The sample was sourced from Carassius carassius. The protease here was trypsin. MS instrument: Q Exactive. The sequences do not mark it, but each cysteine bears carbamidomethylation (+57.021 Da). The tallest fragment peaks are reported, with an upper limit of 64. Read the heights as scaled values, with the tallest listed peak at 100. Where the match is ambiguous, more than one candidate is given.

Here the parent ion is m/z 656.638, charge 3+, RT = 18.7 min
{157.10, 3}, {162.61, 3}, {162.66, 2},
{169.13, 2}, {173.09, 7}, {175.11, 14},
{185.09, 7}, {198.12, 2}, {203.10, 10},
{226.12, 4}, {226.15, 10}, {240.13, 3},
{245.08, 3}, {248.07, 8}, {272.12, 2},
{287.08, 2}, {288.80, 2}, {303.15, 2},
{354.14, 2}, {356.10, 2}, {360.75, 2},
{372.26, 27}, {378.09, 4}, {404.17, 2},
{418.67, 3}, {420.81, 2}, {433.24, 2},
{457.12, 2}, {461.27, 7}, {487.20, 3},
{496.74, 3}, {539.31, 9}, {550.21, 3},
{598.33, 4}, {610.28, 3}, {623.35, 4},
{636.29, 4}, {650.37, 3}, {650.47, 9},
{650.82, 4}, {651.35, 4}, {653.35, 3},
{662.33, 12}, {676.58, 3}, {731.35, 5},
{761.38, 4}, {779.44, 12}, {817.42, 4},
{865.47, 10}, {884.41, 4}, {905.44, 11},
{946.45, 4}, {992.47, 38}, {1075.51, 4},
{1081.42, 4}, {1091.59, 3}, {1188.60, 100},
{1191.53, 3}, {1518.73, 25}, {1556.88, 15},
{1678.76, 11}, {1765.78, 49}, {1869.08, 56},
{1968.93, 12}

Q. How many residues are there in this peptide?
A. The peptide has 18 residues.

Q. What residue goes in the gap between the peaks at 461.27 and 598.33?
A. The difference is 137.06, which corresponds to histidine (H), residue mass 137.06.

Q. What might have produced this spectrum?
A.
#1 TTSCGCLPVSGSYHGEKK (0.99)

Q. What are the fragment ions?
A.
a2 175.11
b2-H2O 185.09
b2 203.10
internal SC 248.07
b3-H2O 272.12
internal CGC 378.09
y4 461.27
y9++ 496.74
y5 598.33
y12++ 651.35
y13++ 731.35
y6 761.38
y8 905.44
y9 992.47
y11 1188.60
y14 1518.73
y15 1678.76
y16 1765.78

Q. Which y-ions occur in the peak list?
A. y4, y5, y6, y8, y9, y11, y12, y13, y14, y15 and y16.